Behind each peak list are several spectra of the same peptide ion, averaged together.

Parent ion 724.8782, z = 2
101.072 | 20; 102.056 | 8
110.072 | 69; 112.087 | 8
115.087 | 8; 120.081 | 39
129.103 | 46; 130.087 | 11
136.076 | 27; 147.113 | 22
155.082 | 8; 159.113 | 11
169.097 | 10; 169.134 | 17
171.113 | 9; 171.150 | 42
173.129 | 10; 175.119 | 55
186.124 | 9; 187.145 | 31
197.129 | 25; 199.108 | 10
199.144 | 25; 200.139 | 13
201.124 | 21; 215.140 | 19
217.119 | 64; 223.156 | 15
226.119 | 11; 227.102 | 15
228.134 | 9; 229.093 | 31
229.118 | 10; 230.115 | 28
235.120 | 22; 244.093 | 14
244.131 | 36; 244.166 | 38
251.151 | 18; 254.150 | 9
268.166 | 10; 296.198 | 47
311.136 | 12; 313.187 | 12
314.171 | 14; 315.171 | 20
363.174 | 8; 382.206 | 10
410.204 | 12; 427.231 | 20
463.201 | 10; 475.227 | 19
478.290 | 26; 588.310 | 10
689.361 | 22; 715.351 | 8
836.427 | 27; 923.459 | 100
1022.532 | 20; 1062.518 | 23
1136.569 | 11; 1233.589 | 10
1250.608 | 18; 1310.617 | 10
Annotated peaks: y1 +R (175.119), y4 +GNE (475.227), y5 +L (588.310), y6 +T (689.361), y7 +F (836.427), y8 +S (923.459), y9 +V (1022.532), y10 +N (1136.569), y11 +N (1250.608), b2 +VV (199.144), b3 +N (313.187), b4 +N (427.231), y11-NH3 (1233.589), b4-NH3 (410.204), a2 (171.150), Imm-E (102.056), Imm-R-NH3 (112.087), Imm-F (120.081)
ID: VVNNVSFTLGNER (prob. 0.99)
Molecular formula: C62H101N19O21; Calculated mass: 1447.7419 Da; Intensity explained: 33%

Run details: Source organism: Escherichia coli. Fragmentation was carried out by HCD.